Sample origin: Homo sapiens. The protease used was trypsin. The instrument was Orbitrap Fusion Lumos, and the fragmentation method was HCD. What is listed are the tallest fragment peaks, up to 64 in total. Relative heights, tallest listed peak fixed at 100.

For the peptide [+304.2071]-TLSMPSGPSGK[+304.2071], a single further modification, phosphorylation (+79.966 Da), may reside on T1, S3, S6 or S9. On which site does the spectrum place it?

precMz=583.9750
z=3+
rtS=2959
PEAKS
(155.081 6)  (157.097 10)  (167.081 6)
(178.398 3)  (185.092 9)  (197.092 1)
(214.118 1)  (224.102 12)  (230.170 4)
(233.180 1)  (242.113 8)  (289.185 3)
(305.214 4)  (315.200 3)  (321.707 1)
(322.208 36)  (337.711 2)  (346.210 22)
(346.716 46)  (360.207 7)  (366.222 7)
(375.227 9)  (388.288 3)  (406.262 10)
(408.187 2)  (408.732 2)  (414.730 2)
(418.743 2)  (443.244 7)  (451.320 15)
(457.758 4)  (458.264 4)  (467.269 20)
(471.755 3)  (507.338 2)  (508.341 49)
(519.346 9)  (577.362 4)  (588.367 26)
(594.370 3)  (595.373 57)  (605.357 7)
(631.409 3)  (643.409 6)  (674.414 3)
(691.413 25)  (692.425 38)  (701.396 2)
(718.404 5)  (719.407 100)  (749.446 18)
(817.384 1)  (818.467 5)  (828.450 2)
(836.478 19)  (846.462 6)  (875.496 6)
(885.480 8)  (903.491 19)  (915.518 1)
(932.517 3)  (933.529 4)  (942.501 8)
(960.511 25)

The site is S3, that is, [+304.2071]-TLS[+79.9663]MPSGPSGK[+304.2071]. Checked against b1 at 406.262 and b2 at 519.346: S3 fits, no fit for T1. The ion evidence from y7(2+) at 467.269, y6 at 836.478 and y7 at 933.529 matches a modified S3 and not a modification on S6. The modification must be on S3, not on S9, to fit y4(2+) at 346.716, y3 at 595.373 and y4 at 692.425.

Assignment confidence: very high, 99%
Peak assignments:
- 451.320: y1
- 508.341: y2
- 595.373: y3
- 692.425: y4
- 346.716: y4(2+)
- 749.446: y5
- 375.227: y5(2+)
- 836.478: y6
- 418.743: y6(2+)
- 933.529: y7
- 467.269: y7(2+)
- 406.262: b1
- 519.346: b2
- 817.384: b4
- 577.362: y3-H2O
- 289.185: y3-H2O(2+)
- 674.414: y4-H2O
- 337.711: y4-H2O(2+)
- 366.222: y5-H2O(2+)
- 818.467: y6-H2O
- 915.518: y7-H2O
- 458.264: y7-H2O(2+)
- 588.367: b3-H3PO4
- 719.407: b4-H3PO4
- 903.491: b6-H3PO4
- 960.511: b7-H3PO4
- 155.081: internal GP
- 157.097: internal PS-CO
- 167.081: internal PS-H2O
- 185.092: internal PS
- 224.102: internal PSG-H2O
- 242.113: internal PSG
- 305.214: tag ion